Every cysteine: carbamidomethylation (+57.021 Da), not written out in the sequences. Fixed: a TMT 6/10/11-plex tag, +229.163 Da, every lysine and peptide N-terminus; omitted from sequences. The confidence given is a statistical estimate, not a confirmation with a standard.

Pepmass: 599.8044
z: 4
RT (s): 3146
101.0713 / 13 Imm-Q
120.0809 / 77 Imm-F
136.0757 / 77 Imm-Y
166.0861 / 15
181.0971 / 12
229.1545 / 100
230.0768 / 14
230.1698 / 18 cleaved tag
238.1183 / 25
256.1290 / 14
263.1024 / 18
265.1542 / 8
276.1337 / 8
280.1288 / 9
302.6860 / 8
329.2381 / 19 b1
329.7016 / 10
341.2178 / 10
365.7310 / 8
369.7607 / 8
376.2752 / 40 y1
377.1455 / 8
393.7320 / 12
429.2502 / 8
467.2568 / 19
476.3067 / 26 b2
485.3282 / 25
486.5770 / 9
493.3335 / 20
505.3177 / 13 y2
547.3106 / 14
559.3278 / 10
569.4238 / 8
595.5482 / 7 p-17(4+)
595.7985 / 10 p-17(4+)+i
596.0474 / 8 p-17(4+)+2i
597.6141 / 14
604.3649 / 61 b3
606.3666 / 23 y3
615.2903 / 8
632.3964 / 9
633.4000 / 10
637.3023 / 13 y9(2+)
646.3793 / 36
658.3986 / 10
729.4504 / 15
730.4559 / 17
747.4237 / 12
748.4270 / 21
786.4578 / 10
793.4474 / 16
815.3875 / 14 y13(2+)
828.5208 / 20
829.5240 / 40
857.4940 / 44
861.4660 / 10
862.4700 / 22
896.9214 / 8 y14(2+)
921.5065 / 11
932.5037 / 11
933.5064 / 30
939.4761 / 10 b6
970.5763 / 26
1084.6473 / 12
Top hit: VFQYGDAIAIVCADTEK + a calcium ion in place of two protons (+37.947 Da) (site open)
Estimated confidence: 0.90
Next best: none found

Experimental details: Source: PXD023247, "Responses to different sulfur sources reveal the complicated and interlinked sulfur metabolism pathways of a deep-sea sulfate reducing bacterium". organism=Oceanidesulfovibrio marinus. Sample conditions: run type: fraction series; strain: CS1; material: cells. Enzyme used for proteolysis: trypsin. Spectra were acquired by HCD fragmentation; the instrument was Q Exactive Plus.